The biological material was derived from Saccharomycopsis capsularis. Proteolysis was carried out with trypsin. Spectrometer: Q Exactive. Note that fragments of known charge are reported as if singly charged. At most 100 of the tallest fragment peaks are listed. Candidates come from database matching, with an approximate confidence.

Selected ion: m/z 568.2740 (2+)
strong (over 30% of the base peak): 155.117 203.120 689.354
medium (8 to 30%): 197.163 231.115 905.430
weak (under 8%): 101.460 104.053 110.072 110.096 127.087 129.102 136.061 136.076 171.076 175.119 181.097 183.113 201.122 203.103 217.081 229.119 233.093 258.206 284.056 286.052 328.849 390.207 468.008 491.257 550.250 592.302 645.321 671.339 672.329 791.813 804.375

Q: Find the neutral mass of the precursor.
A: 1134.533 Da. Working: subtract the proton mass 1.00728 from the m/z, then multiply by 2.

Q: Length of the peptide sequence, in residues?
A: 11 residues in total.

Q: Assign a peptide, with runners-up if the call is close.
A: VMTDPTTGASR (confidence 0.99)

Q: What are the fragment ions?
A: 689.354 = y7, 203.120 = a2, 231.115 = b2, 905.430 = y9, 804.375 = y8, 491.257 = y5, 175.119 = y1, 592.302 = y6, 390.207 = y4, 104.053 = Imm-M, 217.081 = int(TD), 203.103 = int(TT), 671.339 = y7-H2O, 233.093 = int(MT), 672.329 = y7-NH3

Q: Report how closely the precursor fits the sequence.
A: The calculated m/z is 568.2742, so the error is -0.4 ppm.

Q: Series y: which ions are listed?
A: y1, y4, y5, y6, y7, y8 and y9.